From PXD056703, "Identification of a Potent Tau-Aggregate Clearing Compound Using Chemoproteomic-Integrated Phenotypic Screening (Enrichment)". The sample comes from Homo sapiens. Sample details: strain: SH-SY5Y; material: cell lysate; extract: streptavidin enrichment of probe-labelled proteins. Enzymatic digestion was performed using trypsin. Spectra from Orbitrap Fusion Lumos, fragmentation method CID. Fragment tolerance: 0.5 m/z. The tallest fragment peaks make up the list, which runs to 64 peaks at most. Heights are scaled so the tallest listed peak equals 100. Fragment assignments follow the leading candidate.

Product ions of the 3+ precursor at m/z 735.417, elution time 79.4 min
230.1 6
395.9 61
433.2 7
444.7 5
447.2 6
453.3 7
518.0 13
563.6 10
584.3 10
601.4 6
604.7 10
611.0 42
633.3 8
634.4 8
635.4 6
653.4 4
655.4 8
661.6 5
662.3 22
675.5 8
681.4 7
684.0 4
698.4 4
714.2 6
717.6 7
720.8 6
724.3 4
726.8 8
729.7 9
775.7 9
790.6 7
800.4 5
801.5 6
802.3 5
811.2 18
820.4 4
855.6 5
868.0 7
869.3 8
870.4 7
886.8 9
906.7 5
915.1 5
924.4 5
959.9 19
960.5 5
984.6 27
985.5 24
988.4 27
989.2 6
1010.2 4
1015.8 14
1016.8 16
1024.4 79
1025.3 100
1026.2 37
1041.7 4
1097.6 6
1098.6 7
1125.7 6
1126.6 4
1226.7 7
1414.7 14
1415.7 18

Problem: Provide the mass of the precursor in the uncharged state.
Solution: The expression (m/z − 1.00728) × 3 evaluates to 2203.229 Da.

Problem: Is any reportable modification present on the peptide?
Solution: Yep: a TMT 6/10/11-plex tag on the N-terminus, a TMT 6/10/11-plex tag on K13 and a TMT 6/10/11-plex tag on K15.

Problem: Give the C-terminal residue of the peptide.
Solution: K = lysine.

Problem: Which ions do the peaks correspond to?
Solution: 395.9 is y3++; 433.2 is y2; 518.0 is y5++; 584.3 is b4; 611.0 is y7++; 655.4 is b5; 675.5 is y8++; 729.7 is precursor-H2O+++; 775.7 is y10++; 790.6 is y3; 811.2 is y11++; 855.6 is b7; 886.8 is b13++; 915.1 is b14++; 959.9 is y14++; 984.6 is b8; 1041.7 is b9; 1414.7 is b12

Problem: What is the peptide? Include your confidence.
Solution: (+229.16)-GPSLASLEGEEDK(+229.16)GK(+229.16) - firm, 99%